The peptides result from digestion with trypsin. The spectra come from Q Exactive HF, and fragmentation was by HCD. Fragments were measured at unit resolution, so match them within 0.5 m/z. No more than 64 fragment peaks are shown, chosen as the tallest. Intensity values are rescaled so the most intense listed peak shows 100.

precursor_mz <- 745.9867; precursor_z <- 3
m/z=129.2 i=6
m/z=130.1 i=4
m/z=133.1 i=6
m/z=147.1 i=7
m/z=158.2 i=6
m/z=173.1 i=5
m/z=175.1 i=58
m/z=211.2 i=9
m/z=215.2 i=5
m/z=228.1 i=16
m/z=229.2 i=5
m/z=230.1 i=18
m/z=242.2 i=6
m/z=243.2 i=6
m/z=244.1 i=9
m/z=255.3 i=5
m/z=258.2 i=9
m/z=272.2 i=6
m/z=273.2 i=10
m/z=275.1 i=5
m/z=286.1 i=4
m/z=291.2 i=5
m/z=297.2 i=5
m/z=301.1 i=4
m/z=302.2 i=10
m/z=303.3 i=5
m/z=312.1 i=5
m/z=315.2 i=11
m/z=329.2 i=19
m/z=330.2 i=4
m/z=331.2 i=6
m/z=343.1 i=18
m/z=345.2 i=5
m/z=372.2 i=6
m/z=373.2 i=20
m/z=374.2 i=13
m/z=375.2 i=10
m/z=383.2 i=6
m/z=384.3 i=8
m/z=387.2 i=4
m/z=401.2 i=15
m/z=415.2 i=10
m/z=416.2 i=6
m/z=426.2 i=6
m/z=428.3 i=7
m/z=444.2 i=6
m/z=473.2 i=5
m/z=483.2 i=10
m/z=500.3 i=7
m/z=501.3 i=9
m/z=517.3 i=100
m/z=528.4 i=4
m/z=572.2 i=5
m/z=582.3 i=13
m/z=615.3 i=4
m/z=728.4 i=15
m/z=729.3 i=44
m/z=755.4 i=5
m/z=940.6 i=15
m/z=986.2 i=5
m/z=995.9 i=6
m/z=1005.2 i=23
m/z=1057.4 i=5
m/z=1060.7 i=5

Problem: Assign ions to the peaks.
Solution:
* 175.1 = y1+ +R
* 582.3 = y4+ +C(cam)SC(cam)
* 986.2 = y7+ +C(cam)ED
* 1057.4 = y8+ +A
* 940.6 = y17++
* 1005.2 = y18++ +E
* 228.1 = b2+ +VQ
* 501.3 = b5+ +EGS
* 572.2 = b6+ +A
* 728.4 = b7+ +R
* 211.2 = b2-NH3+
* 483.2 = b5-H2O+
* 329.2 = a3+
* 473.2 = a5+

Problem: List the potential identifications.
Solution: VQEGSARPPSAVAC(cam)EDC(cam)SC(cam)R
P(correct): 99%

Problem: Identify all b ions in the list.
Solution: b2, b5, b6 and b7.

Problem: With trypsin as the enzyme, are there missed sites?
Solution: It has none.

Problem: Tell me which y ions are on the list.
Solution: y1, y4, y7, y8, y17 and y18.